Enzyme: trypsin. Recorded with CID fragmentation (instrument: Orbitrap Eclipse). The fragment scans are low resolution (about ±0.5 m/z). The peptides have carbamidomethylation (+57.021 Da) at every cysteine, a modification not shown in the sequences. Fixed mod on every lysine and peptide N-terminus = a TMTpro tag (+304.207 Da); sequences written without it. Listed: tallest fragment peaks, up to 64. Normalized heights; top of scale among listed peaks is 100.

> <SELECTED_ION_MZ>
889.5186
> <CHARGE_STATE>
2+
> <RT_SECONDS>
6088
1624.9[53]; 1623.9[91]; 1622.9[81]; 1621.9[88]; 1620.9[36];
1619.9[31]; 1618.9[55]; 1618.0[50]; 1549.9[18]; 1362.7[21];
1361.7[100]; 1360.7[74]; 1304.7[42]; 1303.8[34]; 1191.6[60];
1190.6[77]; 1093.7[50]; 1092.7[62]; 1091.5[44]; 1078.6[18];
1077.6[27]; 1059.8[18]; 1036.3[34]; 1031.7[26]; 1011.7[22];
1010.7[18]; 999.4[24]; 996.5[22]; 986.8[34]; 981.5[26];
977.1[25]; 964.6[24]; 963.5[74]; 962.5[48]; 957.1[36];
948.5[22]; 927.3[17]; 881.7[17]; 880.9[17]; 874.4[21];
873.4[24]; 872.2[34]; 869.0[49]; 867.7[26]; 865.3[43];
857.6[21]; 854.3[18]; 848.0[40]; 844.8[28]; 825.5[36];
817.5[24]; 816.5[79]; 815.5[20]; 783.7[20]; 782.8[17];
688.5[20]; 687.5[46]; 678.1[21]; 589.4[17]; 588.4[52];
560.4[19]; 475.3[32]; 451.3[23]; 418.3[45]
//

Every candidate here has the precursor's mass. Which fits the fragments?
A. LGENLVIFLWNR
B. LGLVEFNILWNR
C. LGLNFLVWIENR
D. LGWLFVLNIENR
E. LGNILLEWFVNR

Answer: B, LGLVEFNILWNR. Match counts for b and y ions: 7 for A, 13 for B, 8 for C, 5 for D and 7 for E.

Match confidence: secure, 99%
Assigned peaks:
815.5: y6
962.5: y7
1091.5: y8
1190.6: y9
1360.7: y11
418.3: b1
687.5: b4
816.5: b5
963.5: b6
1077.6: b7
560.4: a3
475.3: b2 or y3
588.4: b3 or y4
1303.8: y10 or b9
688.5: b4 M+1
817.5: b5 M+1
964.6: b6 M+1
1078.6: b7 M+1
1191.6: y9 M+1